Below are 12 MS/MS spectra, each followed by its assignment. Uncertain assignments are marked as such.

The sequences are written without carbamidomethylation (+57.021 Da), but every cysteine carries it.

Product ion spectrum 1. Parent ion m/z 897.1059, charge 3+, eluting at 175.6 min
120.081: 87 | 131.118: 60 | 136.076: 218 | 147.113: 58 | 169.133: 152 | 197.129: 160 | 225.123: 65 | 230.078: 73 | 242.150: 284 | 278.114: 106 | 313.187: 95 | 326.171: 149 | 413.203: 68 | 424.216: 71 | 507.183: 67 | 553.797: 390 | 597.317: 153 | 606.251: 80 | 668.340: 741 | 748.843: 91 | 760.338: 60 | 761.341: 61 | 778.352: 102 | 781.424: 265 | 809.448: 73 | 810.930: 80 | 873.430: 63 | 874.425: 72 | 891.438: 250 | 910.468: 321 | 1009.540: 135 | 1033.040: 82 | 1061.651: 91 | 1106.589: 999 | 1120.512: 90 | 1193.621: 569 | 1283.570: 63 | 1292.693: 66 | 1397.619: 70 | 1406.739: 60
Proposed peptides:
1) LQAGTCFINN[Deamidated]YNVSPVELPFGGYK	60%
2) LQAGTCFIN[Deamidated]NYNVSPVELPFGGYK	35%
The peaks do not settle the modification site.
Source protein: 4-trimethylaminobutyraldehyde dehydrogenase (ALDH9A1, P49189); Measured neutral mass: 2688.296 Da
Matched peaks (top candidate):
y10	1106.589
y6	668.340
y11	1193.621
y10++	553.797
y8	910.468
b2	242.150
y7	781.424
b8	891.438
Imm-Y	136.076
int PV	197.129
y11++	597.317
int PV-CO	169.133
int PVE	326.171
y9	1009.540
int YN	278.114
b7	778.352
b3	313.187
b10	1120.512
Imm-F	120.081
int NN[Deamidated]	230.078
y4	424.216
b12	1397.619
int SPVE	413.203
int NN[Deamidated]YN	507.183
y12	1292.693
b2-NH3	225.123
b8-H2O	873.430
b11	1283.570
b7-H2O	760.338
y13	1406.739
y1	147.113

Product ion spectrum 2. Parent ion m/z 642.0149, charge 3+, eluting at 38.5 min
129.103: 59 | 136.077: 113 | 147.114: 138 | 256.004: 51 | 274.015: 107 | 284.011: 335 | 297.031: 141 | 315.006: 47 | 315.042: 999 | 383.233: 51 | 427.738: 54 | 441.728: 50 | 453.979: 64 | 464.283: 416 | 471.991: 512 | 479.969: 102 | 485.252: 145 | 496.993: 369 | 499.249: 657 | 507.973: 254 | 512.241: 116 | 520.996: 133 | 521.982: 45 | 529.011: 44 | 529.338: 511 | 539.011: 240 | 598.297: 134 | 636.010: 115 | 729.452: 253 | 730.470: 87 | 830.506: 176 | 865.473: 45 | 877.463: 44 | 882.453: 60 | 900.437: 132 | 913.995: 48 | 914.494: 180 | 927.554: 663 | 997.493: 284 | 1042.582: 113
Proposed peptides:
1) PPSTEKEIDPTSIPTAIK	99%
Precursor error: +1.5 ppm; Bonds covered: 9 of 17; Source protein: Serine/Arginine-related protein 53 (RSRC1, Q96IZ7); Measured neutral mass: 1923.023 Da
Matched peaks:
y9	927.554
b9++	499.249
y5	529.338
y9++	464.283
b9	997.493
y7	729.452
y8	830.506
y1	147.114
b11++	598.297
b5	512.241
p-H2O+++	636.010
y10	1042.582
b8	882.453
y1-H2O	129.103
int IPTA	383.233
b8++	441.728
y17++	913.995
y16++	865.473

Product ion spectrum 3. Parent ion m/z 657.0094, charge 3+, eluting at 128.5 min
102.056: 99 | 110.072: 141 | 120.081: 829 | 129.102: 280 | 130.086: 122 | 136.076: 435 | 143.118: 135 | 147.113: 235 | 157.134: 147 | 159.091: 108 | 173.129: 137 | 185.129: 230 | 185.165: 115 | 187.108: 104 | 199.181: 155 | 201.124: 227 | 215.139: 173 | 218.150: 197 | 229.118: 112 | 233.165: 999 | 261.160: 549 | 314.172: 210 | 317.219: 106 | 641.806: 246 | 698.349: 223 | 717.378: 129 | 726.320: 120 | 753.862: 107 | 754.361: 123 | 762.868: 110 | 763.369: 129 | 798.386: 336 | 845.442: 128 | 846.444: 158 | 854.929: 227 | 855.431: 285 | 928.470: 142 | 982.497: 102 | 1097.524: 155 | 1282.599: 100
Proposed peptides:
1) FIIAEIGQN[Deamidated]HQGDLDVAK	90%
2) FIIAEIGQ[Deamidated]NHQGDLDVAK	5%
The peaks do not settle the modification site.
Precursor error: +5.6 ppm; Bonds covered: 12 of 17; Source protein: N-acetylneuraminate-9-phosphate synthase (NANS, Q9NR45); Measured neutral mass: 1968.006 Da
Matched peaks (top candidate):
a2	233.165
Imm-F	120.081
b2	261.160
y15++	798.386
y16++ iso1	855.431
y1-H2O	129.102
y12++	641.806
y1	147.113
int IA	185.129
y2-NH3	201.124
y16++	854.929
y13++	698.349
int IAE	314.172
y2	218.150
y10	1097.524
int IA-CO	157.134
Imm-H	110.072
y7	717.378
y14++ iso1	763.369
y8	845.442
y14-NH3++	754.361
y1-NH3	130.086
int DL	229.118
y14++	762.868
y14-H2O++	753.862
y3	317.219
y9	982.497
y12	1282.599
Imm-E	102.056

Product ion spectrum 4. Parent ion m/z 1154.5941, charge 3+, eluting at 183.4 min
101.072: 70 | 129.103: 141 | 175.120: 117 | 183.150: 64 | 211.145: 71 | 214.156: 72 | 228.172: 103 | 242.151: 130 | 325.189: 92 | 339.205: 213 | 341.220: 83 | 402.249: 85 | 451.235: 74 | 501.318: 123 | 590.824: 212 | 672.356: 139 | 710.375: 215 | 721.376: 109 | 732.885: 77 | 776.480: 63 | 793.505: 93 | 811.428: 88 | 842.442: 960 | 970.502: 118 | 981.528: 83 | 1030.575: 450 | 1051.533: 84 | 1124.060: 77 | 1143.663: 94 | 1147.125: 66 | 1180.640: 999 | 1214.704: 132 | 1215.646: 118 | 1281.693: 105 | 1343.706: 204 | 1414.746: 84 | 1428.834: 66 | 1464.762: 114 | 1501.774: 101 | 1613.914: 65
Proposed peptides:
1) QIVKPLNPNFCFLQCTSAYPLQPEDVNLR	90%
Precursor error: +9.6 ppm; Bonds covered: 12 of 28; Source protein: N-acetylneuraminate-9-phosphate synthase (NANS, Q9NR45); Measured neutral mass: 3460.760 Da
Matched peaks:
y10	1180.640
y7	842.442
int PLQ	339.205
y10++	590.824
y11	1343.706
y11++	672.356
b2	242.151
y4	501.318
y8	970.502
y1	175.120
b12-NH3++	721.376
int VK	228.172
y13	1501.774
b7	793.505
int PLN	325.189
y3	402.249
y12	1414.746
b3	341.220
a2	214.156
int PL	211.145
a1	101.072
int PL-CO	183.150

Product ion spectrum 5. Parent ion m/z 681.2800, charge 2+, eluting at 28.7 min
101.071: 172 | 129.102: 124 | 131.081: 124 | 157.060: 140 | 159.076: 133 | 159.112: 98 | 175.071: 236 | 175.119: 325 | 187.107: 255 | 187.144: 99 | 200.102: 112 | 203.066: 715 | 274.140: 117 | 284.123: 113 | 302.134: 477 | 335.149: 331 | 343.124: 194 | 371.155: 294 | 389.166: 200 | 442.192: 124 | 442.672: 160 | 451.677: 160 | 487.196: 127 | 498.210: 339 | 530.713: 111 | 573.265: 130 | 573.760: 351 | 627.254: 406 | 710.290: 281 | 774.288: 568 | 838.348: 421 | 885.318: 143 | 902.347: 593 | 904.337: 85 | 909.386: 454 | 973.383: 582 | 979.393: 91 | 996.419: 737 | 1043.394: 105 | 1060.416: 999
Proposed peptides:
1) SDVSAQM[Oxidation]EYCR	99%
Precursor error: +4.9 ppm; Bonds covered: 9 of 10; Source protein: Fibrinogen beta chain (FGB, P02675); Measured neutral mass: 1360.545 Da
Matched peaks:
y8	1060.416
y8-CH4SO	996.419
b2	203.066
y6	902.347
y7	973.383
y5	774.288
b3	302.134
y7-CH4SO	909.386
y6-CH4SO	838.348
y4	627.254
y3	498.210
y2	335.149
y1	175.119
b4-H2O	371.155
y5-CH4SO	710.290
int VS	187.107
a2	175.071
b4	389.166
Imm-Q	101.071
y6-H2O++	442.672
y6++	451.677
y6-NH3	885.318
int SA	159.076
y7++	487.196
b5-H2O	442.192
int SA-CO	131.081
a3	274.140
b3-H2O	284.123
int AQ	200.102
y8++	530.713
y8-NH3	1043.394
int VS-CO	159.112

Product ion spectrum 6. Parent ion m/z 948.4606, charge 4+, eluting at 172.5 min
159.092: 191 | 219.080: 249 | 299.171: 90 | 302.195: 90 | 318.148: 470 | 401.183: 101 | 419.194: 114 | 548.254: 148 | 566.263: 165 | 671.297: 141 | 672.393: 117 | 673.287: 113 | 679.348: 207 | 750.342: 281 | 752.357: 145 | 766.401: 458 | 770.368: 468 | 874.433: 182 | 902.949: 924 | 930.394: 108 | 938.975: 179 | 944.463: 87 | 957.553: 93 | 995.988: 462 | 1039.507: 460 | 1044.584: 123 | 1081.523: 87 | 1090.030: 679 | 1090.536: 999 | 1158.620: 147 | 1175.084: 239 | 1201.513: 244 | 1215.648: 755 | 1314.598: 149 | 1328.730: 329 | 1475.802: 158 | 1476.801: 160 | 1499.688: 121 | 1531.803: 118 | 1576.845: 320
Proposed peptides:
1) SGDSGGPLVCN[Deamidated]GVLQGITSWGSEPCALPERPSLYTK	90%
Precursor error: +4.1 ppm; Bonds covered: 13 of 35; Source protein: Prostate-specific antigen (KLK3, P07288); Measured neutral mass: 3789.813 Da
Matched peaks:
y19++ iso1	1090.536
y16++	902.949
y19++	1090.030
b9	770.368
y17++	995.988
y18++	1039.507
y13++	766.401
b13	1201.513
y21++	1175.084
Imm-W	159.092
y15++	874.433
b14	1314.598
b9-H2O	752.357
b8	671.297
b16	1499.688
y13	1531.803
b10	930.394
int LQG	299.171
y19-NH3++	1081.523

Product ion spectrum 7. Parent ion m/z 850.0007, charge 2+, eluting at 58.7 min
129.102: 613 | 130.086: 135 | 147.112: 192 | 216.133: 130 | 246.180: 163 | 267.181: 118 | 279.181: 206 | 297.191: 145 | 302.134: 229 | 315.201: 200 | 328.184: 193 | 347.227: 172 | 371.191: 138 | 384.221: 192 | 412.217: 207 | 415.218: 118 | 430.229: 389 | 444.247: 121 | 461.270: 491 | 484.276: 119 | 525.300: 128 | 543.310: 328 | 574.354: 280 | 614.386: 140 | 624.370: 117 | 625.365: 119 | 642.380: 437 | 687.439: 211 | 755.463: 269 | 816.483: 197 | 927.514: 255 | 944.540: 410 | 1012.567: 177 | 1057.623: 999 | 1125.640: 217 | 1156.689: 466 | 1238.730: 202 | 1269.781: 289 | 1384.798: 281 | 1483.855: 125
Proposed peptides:
1) KSVDLVIQELINTVK	98%
Precursor error: -3.5 ppm; Bonds covered: 13 of 14; Source protein: Dynamin-3 (DNM3, Q9UQ16); Measured neutral mass: 1697.987 Da
Matched peaks:
y9	1057.623
y1-H2O	129.102
y4	461.270
y10	1156.689
b6	642.380
y8	944.540
b4	430.229
b5	543.310
y11	1269.781
y12	1384.798
y5	574.354
b7	755.463
y8-NH3	927.514
int SVD	302.134
b10	1125.640
y6	687.439
b4-H2O	412.217
b11	1238.730
b3	315.201
y7	816.483
int VDL	328.184
y1	147.112
b9	1012.567
y3	347.227
y2	246.180
b3-H2O	297.191
a6	614.386
int IQE	371.191
y1-NH3	130.086
b2	216.133
b5-H2O	525.300
y13	1483.855
y4-NH3	444.247
int IQEL	484.276
int SVDL	415.218
b6-H2O	624.370

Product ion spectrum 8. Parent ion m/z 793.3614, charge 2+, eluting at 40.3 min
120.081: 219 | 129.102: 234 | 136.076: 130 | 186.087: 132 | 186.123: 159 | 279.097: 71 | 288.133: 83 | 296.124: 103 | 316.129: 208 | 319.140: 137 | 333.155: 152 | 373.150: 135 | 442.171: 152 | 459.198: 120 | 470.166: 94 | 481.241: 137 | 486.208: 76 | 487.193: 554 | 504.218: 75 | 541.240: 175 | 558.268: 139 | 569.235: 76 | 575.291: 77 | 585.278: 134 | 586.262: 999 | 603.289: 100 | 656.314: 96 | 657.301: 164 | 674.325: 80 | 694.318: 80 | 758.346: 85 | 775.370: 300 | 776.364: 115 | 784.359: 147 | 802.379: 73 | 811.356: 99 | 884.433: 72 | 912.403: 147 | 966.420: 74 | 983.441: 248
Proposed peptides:
1) QGFGNVATNTDGKNY	90%
Precursor error: -5.4 ppm; Bonds covered: 8 of 14; Source protein: Fibrinogen beta chain (FGB, P02675); Measured neutral mass: 1584.708 Da
Matched peaks:
b6-NH3	586.262
b5-NH3	487.193
b8	775.370
y9	983.441
Imm-F	120.081
b3-NH3	316.129
b7-NH3	657.301
int GK	186.123
b3	333.155
y8	912.403
p-H2O++	784.359
int FGN	319.140
y4	481.241
b4-NH3	373.150
b6-H2O	585.278
b2	186.087
Imm-Y	136.076
y2	296.124
b6	603.289
y7	811.356
b7-H2O	656.314
b8-NH3	758.346
b14-NH3++	694.318
b7	674.325
a6	575.291
b5-H2O	486.208
b5	504.218
y9-NH3	966.420
y2-NH3	279.097

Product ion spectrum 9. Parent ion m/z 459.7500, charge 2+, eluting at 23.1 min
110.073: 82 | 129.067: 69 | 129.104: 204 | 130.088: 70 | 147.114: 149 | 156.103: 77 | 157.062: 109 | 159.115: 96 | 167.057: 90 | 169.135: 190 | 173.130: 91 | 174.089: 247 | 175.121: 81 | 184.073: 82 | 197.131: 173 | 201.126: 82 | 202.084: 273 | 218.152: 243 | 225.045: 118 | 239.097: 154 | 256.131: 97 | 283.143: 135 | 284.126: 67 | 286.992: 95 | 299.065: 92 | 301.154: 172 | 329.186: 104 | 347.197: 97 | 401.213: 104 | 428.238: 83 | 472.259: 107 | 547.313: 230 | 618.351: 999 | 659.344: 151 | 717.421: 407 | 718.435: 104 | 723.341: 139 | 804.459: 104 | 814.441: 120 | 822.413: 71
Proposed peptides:
1) NSVASIEAK	99%
Precursor error: +4.0 ppm; Bonds covered: 7 of 8; Source protein: E3 ubiquitin-protein ligase COP1 (COP1, Q8NHY2); Measured neutral mass: 917.485 Da
Matched peaks:
y6	618.351
y7	717.421
b2	202.084
a2	174.089
y2	218.152
y5	547.313
y1-H2O	129.104
b3	301.154
y1	147.114
b3-H2O	283.143
y8	804.459
y3-H2O	329.186
y3	347.197
y2-NH3	201.126
b2-H2O	184.073
y1-NH3	130.088
b3-NH3	284.126

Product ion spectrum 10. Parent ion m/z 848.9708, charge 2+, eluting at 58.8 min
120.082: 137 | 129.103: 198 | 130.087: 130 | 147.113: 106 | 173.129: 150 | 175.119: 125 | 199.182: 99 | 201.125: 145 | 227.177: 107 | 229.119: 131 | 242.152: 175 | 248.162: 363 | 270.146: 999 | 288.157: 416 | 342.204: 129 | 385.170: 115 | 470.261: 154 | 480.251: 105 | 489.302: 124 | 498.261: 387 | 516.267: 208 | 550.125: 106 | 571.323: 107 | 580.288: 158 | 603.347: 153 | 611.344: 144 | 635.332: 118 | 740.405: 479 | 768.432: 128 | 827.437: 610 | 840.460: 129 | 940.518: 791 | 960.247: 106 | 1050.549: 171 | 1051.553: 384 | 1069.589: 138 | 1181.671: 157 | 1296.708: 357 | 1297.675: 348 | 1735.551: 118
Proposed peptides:
1) SSILDLQLSHNQLTK	99%
Precursor error: +6.8 ppm; Bonds covered: 10 of 14; Source protein: Keratocan (KERA, O60938); Measured neutral mass: 1695.927 Da
Matched peaks:
b3-H2O	270.146
y8	940.518
y7	827.437
y6	740.405
b3	288.157
b5-H2O	498.261
y9-NH3	1051.553
y2	248.162
y11	1296.708
b5	516.267
y1-H2O	129.103
int LQ	242.152
y10	1181.671
int LDLQ	470.261
y5	603.347
int SI-CO	173.129
int SI	201.125
b6-H2O	611.344
int LD	229.119
y1-NH3	130.087
int ILD	342.204
p-NH3++	840.460
y4	489.302
int IL	227.177
y1	147.113
int IL-CO	199.182

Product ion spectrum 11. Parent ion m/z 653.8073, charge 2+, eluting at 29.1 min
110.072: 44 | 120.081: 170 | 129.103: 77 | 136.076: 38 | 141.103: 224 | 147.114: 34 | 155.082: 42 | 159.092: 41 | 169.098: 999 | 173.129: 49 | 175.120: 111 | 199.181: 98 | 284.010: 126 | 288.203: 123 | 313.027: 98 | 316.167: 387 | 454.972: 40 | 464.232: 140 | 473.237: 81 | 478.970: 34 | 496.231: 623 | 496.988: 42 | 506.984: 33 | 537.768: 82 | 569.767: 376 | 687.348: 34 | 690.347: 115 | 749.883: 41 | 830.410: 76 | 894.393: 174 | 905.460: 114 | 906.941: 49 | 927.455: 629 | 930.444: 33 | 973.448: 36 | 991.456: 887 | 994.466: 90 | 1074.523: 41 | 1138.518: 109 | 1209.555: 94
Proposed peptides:
1) PAFPGM[Oxidation]GSEELR	99%
Precursor error: -1.8 ppm; Bonds covered: 7 of 11; Source protein: Baculoviral IAP repeat-containing protein 7 (BIRC7, Q96CA5); Measured neutral mass: 1305.600 Da
Matched peaks:
b2	169.098
y9	991.456
y9-CH4SO	927.455
y9++	496.231
b3	316.167
y10++	569.767
a2	141.103
y8	894.393
Imm-F	120.081
y9-CH4SO++	464.232
y2	288.203
y6	690.347
y1	175.120
y10	1138.518
y11	1209.555
y10-CH4SO++	537.768
int PG	155.082
y10-CH4SO	1074.523
y9-H2O	973.448

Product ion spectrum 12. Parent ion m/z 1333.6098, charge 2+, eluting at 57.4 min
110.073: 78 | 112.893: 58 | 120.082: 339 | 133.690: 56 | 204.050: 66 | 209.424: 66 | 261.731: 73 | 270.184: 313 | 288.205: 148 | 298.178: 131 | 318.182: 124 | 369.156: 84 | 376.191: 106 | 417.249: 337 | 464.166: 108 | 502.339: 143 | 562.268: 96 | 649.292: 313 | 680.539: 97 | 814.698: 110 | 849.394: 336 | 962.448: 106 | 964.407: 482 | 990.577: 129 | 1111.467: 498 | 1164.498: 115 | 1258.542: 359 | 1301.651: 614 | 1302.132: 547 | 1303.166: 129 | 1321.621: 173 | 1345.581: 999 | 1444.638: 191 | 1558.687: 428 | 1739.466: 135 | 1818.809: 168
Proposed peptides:
1) VGIFLDM[Oxidation]GMQNVSFFDAESGSHVY	70%
2) VGIFLDMGM[Oxidation]QNVSFFDAESGSHVY	20%
The peaks do not settle the modification site.
Measured neutral mass: 2665.205 Da
Matched peaks (top candidate):
y12	1345.581
y10	1111.467
y9	964.407
y14	1558.687
y11	1258.542
Imm-F	120.082
b4	417.249
b3	270.184
y6	649.292
y13	1444.638
b12	1321.621
int GIF	318.182
int M[Oxidation]GMQ	464.166
b9-H2O	962.448
y5	562.268
int SGSH	369.156
Imm-H	110.073

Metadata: Species sampled: Homo sapiens. Fragmentation by HCD.